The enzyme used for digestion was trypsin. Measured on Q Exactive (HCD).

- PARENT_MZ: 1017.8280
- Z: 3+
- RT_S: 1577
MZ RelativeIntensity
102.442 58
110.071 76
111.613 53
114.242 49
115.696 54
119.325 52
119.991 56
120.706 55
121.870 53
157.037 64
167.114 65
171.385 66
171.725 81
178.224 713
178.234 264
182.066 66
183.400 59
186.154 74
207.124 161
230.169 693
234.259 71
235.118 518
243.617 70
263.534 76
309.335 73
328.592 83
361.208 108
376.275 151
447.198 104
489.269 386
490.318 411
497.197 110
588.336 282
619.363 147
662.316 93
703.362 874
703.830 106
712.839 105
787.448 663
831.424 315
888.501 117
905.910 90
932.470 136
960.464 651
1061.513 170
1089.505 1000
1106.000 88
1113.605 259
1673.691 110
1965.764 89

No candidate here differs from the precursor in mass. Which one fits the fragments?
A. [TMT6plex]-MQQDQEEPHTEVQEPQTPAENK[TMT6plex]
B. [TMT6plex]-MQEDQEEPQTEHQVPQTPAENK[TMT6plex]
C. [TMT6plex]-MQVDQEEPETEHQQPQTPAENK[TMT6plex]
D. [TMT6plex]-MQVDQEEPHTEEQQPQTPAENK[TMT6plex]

D.

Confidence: near certain, 99%
Matched peaks:
1089.505,b7
703.362,b4
230.169,cleaved tag
787.448,y5
960.464,b6
235.118,PH internal
490.318,y2
489.269,b2
831.424,b5
588.336,b3
1113.605,y8
1061.513,a7
207.124,PH-CO internal
376.275,y1
619.363,y3
932.470,a6
888.501,y6
497.197,HTEE internal
361.208,b1
703.830,b10-H2O²⁺
712.839,b10²⁺
662.316,b9²⁺
905.910,b13²⁺
110.071,immonium H